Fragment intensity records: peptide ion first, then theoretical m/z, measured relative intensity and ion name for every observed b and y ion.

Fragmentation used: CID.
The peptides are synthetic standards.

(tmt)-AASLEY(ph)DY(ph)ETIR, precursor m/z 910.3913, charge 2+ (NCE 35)
288.203 <5> = y2
301.207 <31> = b1
372.244 <47> = b2
389.251 <14> = y3
459.276 <26> = b3
518.293 <9> = y4
560.193 <8> = y7++
572.361 <81> = b4
681.257 <16> = y9++
701.403 <54> = b5
724.773 <5> = y10++
760.291 <11> = y11++
761.323 <100> = y5
876.350 <23> = y6
944.433 <25> = b6
1059.460 <80> = b7
1119.380 <36> = y7
1248.422 <25> = y8
1302.489 <8> = b8
1361.506 <25> = y9
1431.532 <34> = b9
1448.538 <43> = y10
1519.575 <26> = y11
1532.580 <4> = b10
1645.664 <19> = b11

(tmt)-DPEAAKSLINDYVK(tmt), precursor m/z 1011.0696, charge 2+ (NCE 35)
345.197 <3> = b1
376.276 <40> = y1
442.250 <5> = b2
464.750 <2> = b7++
475.344 <6> = y2
521.293 <2> = b8++
547.326 <2> = y7++
571.292 <7> = b3
577.835 <4> = b9++
590.842 <24> = y8++
634.856 <5> = b10++
638.407 <2> = y3
642.330 <2> = b4
654.890 <11> = y9++
690.408 <4> = y10++
692.370 <5> = b11++
713.367 <7> = b5
725.927 <9> = y11++
753.434 <4> = y4
773.901 <16> = b12++
790.448 <7> = y12++
823.435 <61> = b13++
838.975 <16> = y13++
841.462 <9> = b6
867.477 <18> = y5
928.494 <15> = b7
980.561 <100> = y6
1041.578 <6> = b8
1093.646 <4> = y7
1154.662 <7> = b9
1180.677 <8> = y8
1268.705 <4> = b10
1308.772 <6> = y9
1379.810 <2> = y10
1383.732 <4> = b11
1450.847 <5> = y11
1546.795 <2> = b12
1579.889 <2> = y12
1645.864 <7> = b13
1676.942 <2> = y13

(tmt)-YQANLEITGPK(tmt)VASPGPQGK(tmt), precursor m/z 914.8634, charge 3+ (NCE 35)
329.708 <2> = y4++
358.219 <2> = y5++
376.276 <16> = y1
393.234 <7> = b1
406.745 <3> = y6++
433.297 <12> = y2
521.292 <12> = b2
561.356 <2> = y3
592.329 <9> = b3
658.409 <14> = y4
706.372 <19> = b4
713.943 <5> = y10++
715.430 <21> = y5
762.469 <34> = y11++
790.980 <53> = y12++
812.483 <100> = y6
819.456 <15> = b5
837.485 <49> = b11++
841.504 <37> = y13++
887.019 <72> = b12++
898.046 <23> = y14++
899.515 <35> = y7
922.538 <23> = b13++
948.499 <36> = b6
962.567 <10> = y15++
966.054 <74> = b14++
970.552 <30> = y8
1014.580 <3> = b15++
1019.109 <15> = y16++
1043.091 <13> = b16++
1061.583 <22> = b7
1069.620 <13> = y9
1076.130 <15> = y17++
1091.617 <3> = b17++
1111.649 <18> = y18++
1155.646 <9> = b18++
1162.631 <17> = b8
1175.678 <21> = y19++
1184.157 <9> = b19++
1219.652 <11> = b9
1426.878 <3> = y10
1523.931 <4> = y11
1580.952 <3> = y12
1673.963 <4> = b11
1682.000 <3> = y13
1773.031 <2> = b12
1844.068 <2> = b13
1931.100 <4> = b14

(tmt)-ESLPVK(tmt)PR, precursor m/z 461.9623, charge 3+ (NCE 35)
175.119 <11> = y1
272.172 <16> = y2
315.218 <3> = y3++
359.213 <12> = b1
364.753 <3> = y4++
413.279 <28> = y5++
446.245 <16> = b2
469.821 <6> = y6++
513.337 <22> = y7++
556.858 <100> = b6++
559.329 <36> = b3
605.384 <23> = b7++
629.430 <8> = y3
656.382 <2> = b4
728.498 <3> = y4
755.450 <6> = b5
825.551 <11> = y5

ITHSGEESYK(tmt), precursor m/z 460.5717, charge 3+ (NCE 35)
215.139 <1> = b2
248.629 <12> = b5++
270.173 <24> = y2++
313.151 <13> = b6++
352.198 <3> = b3
376.276 <100> = y1
377.672 <33> = b7++
378.210 <7> = y4++
421.188 <25> = b8++
439.230 <38> = b4
442.732 <23> = y5++
471.243 <4> = y6++
496.251 <2> = b5
502.720 <37> = b9++
514.759 <2> = y7++
539.339 <35> = y2
583.288 <3> = y8++
625.294 <9> = b6
626.371 <13> = y3
633.812 <2> = y9++
754.337 <14> = b7
755.414 <6> = y4
841.369 <13> = b8

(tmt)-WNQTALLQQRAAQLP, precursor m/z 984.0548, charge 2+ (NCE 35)
416.250 <3> = b1
530.292 <3> = b2
655.389 <2> = y6
658.351 <5> = b3
734.915 <5> = b10++
759.399 <5> = b4
770.433 <5> = b11++
783.447 <3> = y7
805.952 <10> = b12++
830.436 <8> = b5
869.981 <100> = b13++
911.506 <7> = y8
926.523 <99> = b14++
943.520 <10> = b6
1024.590 <7> = y9
1056.604 <8> = b7
1137.674 <6> = y10
1184.662 <5> = b8
1208.711 <7> = y11
1309.759 <5> = y12
1312.721 <3> = b9
1437.817 <2> = y13
1551.860 <6> = y14
1738.955 <2> = b13

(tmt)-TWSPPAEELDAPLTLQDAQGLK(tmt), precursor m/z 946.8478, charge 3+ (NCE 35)
331.218 <3> = b1
373.242 <2> = y5++
376.276 <98> = y1
430.756 <2> = y6++
489.360 <17> = y2
494.785 <5> = y7++
517.297 <9> = b2
546.381 <48> = y3
551.327 <3> = y8++
601.851 <7> = y9++
604.329 <36> = b3
658.393 <2> = y10++
674.440 <17> = y4
701.382 <5> = b4
706.919 <41> = y11++
742.438 <17> = y12++
745.477 <29> = y5
798.435 <9> = b5
799.951 <10> = y13++
856.493 <16> = y14++
860.504 <57> = y6
869.472 <31> = b6
921.015 <17> = y15++
985.536 <5> = y16++
988.562 <38> = y7
998.514 <17> = b7
1069.581 <5> = y18++
1101.646 <19> = y8
1118.107 <3> = y19++
1127.557 <14> = b8
1161.623 <5> = y20++
1202.694 <12> = y9
1240.641 <17> = b9
1254.663 <3> = y21++
1315.778 <3> = y10
1355.668 <14> = b10
1412.831 <17> = y11
1426.705 <100> = b11
1483.868 <2> = y12
1636.842 <7> = b13
1737.890 <10> = b14
1850.974 <5> = b15

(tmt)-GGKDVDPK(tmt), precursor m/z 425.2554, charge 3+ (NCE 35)
237.168 <46> = y2++
294.681 <37> = y3++
344.213 <73> = b2
376.276 <12> = y1
401.729 <100> = y5++
449.745 <1> = b7++
472.308 <9> = b3
473.328 <79> = y2
494.287 <2> = y7++
587.335 <10> = b4
588.355 <50> = y3
686.403 <13> = b5
687.424 <4> = y4
801.430 <14> = b6
802.451 <2> = y5

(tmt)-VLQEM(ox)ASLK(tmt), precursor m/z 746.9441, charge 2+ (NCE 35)
329.239 <100> = b1
376.276 <100> = y1
442.323 <50> = b2
570.381 <50> = b3
576.392 <50> = y3
647.429 <50> = y4
699.424 <100> = b4
1164.650 <100> = y8

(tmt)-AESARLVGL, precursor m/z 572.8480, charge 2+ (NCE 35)
189.123 <8> = y2
301.207 <23> = b1
358.227 <8> = y7++
372.714 <100> = b5++
429.256 <38> = b6++
430.250 <77> = b2
478.790 <54> = b7++
507.301 <62> = b8++
557.377 <23> = y5
588.319 <23> = b4
628.414 <15> = y6
715.446 <77> = y7
844.489 <46> = y8

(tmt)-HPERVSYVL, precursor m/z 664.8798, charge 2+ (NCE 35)
231.170 <2> = y2
367.229 <37> = b1
368.721 <4> = y6++
375.216 <6> = b4++
394.234 <1> = y3
424.751 <2> = b5++
468.267 <7> = b6++
549.798 <41> = b7++
593.324 <9> = b3
599.333 <47> = b8++
736.435 <11> = y6
865.478 <1> = y7
935.526 <1> = b6
962.531 <100> = y8
1098.589 <6> = b7
1197.658 <1> = b8

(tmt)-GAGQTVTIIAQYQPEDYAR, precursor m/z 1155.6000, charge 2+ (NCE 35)
358.229 <7> = b2
409.219 <64> = y3
415.250 <9> = b3
524.246 <26> = y4
543.309 <41> = b4
585.265 <1> = y9++
620.783 <2> = y10++
644.357 <36> = b5
653.289 <2> = y5
733.867 <4> = y12++
743.425 <49> = b6
750.342 <93> = y6
784.391 <4> = y13++
833.925 <1> = y14++
844.473 <69> = b7
878.400 <19> = y7
884.449 <2> = y15++
948.479 <2> = y16++
957.557 <83> = b8
976.989 <5> = y17++
1012.508 <3> = y18++
1041.464 <44> = y8
1070.641 <100> = b9
1169.522 <18> = y9
1240.559 <90> = y10
1269.736 <30> = b11
1353.643 <70> = y11
1432.800 <28> = b12
1466.727 <25> = y12
1560.858 <77> = b13
1567.775 <79> = y13
1666.844 <18> = y14
1767.891 <21> = y15
1786.954 <7> = b15
1895.950 <5> = y16
1901.981 <33> = b16
1952.971 <7> = y17